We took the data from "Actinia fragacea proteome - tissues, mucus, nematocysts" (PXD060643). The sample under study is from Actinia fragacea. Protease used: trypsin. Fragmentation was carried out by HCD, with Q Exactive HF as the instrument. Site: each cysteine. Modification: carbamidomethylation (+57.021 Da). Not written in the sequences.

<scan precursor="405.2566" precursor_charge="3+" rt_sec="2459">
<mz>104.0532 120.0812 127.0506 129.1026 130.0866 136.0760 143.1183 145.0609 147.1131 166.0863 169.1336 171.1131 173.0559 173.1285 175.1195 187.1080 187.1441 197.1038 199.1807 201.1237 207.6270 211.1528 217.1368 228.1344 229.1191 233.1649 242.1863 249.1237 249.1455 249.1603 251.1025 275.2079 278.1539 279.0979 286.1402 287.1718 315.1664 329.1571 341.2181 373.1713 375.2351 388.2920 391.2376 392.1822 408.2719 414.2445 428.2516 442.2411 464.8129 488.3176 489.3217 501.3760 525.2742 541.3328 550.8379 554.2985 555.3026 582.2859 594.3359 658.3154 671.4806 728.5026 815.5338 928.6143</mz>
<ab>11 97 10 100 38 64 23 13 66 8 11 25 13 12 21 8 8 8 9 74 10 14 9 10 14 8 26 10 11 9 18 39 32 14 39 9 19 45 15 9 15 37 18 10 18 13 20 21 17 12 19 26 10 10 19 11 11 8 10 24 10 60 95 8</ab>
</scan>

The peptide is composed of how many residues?
12 residues in total.

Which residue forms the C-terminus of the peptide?
Lysine, K.

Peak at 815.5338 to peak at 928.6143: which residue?
The spacing comes out at 113.0805. That corresponds to leucine or isoleucine (L/I), residue mass 113.0841.

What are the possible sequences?
LGDLSGGLILKK (confident, 99%)

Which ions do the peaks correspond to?
y1-H2O (129.10) | y1-NH3 (130.09) | a2 (143.12) | y1 (147.11) | b2 (171.11) | internal GGL (228.13) | y2 (275.21) | b3 (286.14) | internal LSGG (315.17) | internal GGLI (341.22) | internal GDLS (373.17) | y3 (388.29) | y8^2 (408.27) | y9^2 (464.81) | y4 (501.38) | y11^2 (550.84) | b7-H2O (582.29) | y6 (671.48) | y7 (728.50) | y8 (815.53) | y9 (928.61)